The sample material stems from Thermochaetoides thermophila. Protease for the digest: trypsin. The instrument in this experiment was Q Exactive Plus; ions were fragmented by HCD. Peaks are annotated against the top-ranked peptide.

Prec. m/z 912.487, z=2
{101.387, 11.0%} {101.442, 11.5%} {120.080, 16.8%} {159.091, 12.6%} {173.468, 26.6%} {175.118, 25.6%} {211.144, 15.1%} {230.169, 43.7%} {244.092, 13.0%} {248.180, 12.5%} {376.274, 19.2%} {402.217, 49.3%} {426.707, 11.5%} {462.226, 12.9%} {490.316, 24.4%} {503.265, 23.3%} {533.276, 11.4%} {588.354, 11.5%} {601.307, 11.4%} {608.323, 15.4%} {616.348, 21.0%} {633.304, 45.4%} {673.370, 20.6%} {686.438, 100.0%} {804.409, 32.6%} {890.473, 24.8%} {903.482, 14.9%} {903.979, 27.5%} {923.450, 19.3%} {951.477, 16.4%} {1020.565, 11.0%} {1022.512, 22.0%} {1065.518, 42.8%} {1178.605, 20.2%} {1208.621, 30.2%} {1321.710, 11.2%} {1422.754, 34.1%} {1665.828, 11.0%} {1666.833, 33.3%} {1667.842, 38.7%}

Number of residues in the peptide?
Residue count: 14.

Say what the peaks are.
{"imm. F": 120.080, "imm. W": 159.091, "y1": 175.118, "cleaved tag": 230.169, "b2": 402.217, "b3": 503.265, "y4": 533.276, "a4": 588.354, "b4": 616.348, "b5": 673.370, "b6": 804.409, "precursor-H2O^2+": 903.482, "precursor-NH3^2+": 903.979, "b7": 951.477, "y8": 1020.565, "b8": 1065.518, "b9": 1178.605, "y10": 1208.621, "y11": 1321.710, "y12": 1422.754}

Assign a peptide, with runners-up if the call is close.
1. (tmt)-GDTIGMFNILTAWR [99%]

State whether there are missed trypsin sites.
Zero.